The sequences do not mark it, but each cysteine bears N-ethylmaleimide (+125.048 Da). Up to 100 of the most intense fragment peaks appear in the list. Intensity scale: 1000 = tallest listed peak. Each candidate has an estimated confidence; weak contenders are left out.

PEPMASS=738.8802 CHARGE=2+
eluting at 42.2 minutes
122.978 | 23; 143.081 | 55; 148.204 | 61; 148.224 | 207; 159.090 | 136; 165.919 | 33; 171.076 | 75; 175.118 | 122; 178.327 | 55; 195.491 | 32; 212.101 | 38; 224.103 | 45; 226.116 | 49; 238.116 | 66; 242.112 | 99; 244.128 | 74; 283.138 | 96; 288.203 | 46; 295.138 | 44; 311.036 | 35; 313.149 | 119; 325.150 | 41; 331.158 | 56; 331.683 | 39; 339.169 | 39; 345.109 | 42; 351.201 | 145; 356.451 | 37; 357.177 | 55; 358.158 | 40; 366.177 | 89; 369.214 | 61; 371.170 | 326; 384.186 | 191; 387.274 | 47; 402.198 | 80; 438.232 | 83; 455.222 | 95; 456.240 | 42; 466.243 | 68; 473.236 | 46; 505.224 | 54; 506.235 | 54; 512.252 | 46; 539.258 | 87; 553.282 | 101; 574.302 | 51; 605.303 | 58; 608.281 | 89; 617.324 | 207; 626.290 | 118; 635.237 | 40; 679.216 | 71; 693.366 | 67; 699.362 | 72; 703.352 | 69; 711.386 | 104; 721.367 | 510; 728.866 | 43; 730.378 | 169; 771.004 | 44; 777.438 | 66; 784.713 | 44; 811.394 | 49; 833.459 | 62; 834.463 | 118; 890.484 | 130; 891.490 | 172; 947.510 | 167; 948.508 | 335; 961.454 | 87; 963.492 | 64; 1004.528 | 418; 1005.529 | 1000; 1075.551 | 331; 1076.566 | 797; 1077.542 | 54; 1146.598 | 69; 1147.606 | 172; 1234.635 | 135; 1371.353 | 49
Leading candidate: AATSAAGGGGGGQFVLR - almost certain, 99%
Modified residues: none; Elemental formula: C62H101N21O21; Monoisotopic mass: 1475.7481 Da; Error: -1.5 ppm; Intensity explained: 29%; Bonds covered: 12 of 16; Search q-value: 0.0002; Termini: one end was not made by the enzyme; Stretches of unproven order: G10-F14
Peak annotations: 175.118 [y1] | 288.203 [y2] | 387.274 [y3] | 833.459 [y8] | 890.484 [y9] | 947.510 [y10] | 1004.528 [y11] | 1075.551 [y12] | 1146.598 [y13] | 617.324 [y14(2+)] | 703.352 [y16(2+)] | 143.081 [b2] | 244.128 [b3] | 331.158 [b4] | 402.198 [b5] | 473.236 [b6] | 226.116 [b3-H2O] | 313.149 [b4-H2O] | 384.186 [b5-H2O] | 455.222 [b6-H2O] | 512.252 [b7-H2O] | 626.290 [b9-H2O] | 730.378 [parent-NH3(2+)]

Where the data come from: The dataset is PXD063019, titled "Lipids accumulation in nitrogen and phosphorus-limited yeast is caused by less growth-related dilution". The study's record names Yarrowia lipolytica and Rhodotorula toruloides. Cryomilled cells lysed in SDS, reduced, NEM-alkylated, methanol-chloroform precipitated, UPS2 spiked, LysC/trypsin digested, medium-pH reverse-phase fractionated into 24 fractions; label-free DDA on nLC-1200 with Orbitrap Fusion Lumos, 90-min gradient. The peptides come from proteins digested with trypsin. The fragments were produced by HCD.